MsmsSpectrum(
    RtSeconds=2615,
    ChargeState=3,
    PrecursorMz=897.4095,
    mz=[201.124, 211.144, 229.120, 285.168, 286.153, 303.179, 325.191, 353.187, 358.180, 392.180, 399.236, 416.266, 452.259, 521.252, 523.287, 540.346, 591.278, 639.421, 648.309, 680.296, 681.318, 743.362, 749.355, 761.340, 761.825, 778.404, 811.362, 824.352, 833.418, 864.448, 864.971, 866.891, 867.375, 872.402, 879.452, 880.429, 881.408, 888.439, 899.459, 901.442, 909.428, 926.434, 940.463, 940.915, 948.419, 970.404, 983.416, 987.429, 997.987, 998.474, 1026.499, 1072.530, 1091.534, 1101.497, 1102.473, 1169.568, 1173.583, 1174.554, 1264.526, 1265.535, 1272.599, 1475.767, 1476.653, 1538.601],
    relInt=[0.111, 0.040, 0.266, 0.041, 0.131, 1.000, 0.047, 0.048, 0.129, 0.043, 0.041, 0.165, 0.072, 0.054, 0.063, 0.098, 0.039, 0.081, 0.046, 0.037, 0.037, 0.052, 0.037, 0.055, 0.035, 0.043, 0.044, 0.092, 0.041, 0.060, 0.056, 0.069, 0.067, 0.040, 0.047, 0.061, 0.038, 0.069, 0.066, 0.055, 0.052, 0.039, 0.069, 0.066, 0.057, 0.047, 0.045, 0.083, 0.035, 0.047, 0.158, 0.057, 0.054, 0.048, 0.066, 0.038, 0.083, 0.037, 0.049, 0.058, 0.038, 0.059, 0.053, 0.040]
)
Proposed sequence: VEYPIM[Oxidation]YSTDPENGHIFNC[Trioxidation]IQR
Posterior probability: 30%
Marked peaks: {"a2": 201.12, "b2": 229.12, "y2-H2O": 285.17, "y2-NH3": 286.15, "y2": 303.18, "int. PIM[Oxidation]": 358.18, "b3": 392.18, "y3-NH3": 399.24, "y3": 416.27, "int. PENGHI": 648.31, "b6": 749.36, "y18++": 1101.50}

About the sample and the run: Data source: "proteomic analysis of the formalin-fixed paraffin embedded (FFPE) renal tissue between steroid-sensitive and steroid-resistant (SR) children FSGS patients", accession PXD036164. Source species: Homo sapiens. Proteins were digested with trypsin. Instrument = Q Exactive HF; fragmentation = HCD.